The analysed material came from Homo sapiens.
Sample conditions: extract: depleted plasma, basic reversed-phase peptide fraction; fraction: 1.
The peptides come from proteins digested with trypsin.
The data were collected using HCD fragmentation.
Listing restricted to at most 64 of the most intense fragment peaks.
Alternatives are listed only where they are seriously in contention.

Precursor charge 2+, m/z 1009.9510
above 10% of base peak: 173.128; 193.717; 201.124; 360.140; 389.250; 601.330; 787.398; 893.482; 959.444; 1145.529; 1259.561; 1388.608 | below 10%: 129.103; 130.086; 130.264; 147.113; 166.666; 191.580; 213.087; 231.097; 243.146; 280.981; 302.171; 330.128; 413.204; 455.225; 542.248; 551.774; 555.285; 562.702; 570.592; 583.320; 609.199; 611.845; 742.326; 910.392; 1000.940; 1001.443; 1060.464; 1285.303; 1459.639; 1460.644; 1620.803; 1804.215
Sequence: SLTEEAENWGDGEPN(deam)NKK
Est. probability: 95%
Next best: n/a
Modified residues: deamidation on N15 | Elemental formula: C84H127N23O35 | Monoisotopic mass: 2017.8865 Da | Error: +0.5 ppm | Cleavages seen: 11 of 17 | Taxon: Homo sapiens | Precursor neutral mass: 2017.887 Da | Stretches of unproven order: S1-L2, G10-D11, G12-E13, P14-N15, N16-K17
Peak annotations:
y5 601.330
y3 389.250
a2 173.128
y9 959.444
y11 1259.561
y12 1388.608
y7 787.398
b2 201.124
y10 1145.529
TEE internal 360.140
TE internal 231.097
b9 1060.464
y13 M+1 1460.644
b7-H2O 742.326
precursor-NH3(2+) 1001.443
y13 1459.639
b4-H2O 413.204
PN(deam)NK internal 455.225
b5-H2O 542.248
EEA internal 330.128
b3 302.171
precursor-H2O(2+) 1000.940
NK internal 243.146
y1-NH3 130.086
y1 147.113
y1-H2O 129.103
PN(deam) internal 213.087